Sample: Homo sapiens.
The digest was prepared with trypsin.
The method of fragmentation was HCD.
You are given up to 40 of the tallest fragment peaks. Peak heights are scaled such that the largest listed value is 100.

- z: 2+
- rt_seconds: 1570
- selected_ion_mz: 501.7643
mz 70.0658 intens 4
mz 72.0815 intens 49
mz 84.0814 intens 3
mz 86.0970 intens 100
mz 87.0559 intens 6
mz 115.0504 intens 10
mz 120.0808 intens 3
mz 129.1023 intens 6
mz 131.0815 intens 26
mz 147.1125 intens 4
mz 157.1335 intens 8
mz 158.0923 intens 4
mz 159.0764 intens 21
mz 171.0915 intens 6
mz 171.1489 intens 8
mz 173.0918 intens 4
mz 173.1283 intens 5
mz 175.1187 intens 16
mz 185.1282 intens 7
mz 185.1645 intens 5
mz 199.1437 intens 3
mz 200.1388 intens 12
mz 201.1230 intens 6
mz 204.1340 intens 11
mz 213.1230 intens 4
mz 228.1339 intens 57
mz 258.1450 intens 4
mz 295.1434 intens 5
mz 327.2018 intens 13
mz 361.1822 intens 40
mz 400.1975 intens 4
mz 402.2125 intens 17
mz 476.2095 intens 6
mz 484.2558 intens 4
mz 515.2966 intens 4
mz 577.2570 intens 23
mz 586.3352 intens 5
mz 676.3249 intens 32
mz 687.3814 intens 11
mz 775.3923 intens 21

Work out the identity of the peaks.
175.1187,y1
361.1822,y3
476.2095,y4
577.2570,y5
676.3249,y6
775.3923,y7
115.0504,b1
228.1339,b2
327.2018,b3
158.0923,y1-NH3
87.0559,a1
200.1388,a2
171.1489,int VV-CO
173.1283,int VT-CO
199.1437,int VV
201.1230,int VT
72.0815,immonium V
86.0970,immonium L/I

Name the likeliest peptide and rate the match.
#1 (+43.01)-AIVVTDGER [99%]

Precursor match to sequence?
Compared with the calculated m/z (501.7644), the error amounts to -0.1 ppm.

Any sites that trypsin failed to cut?
There are none.

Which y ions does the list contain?
y1, y3, y4, y5, y6 and y7.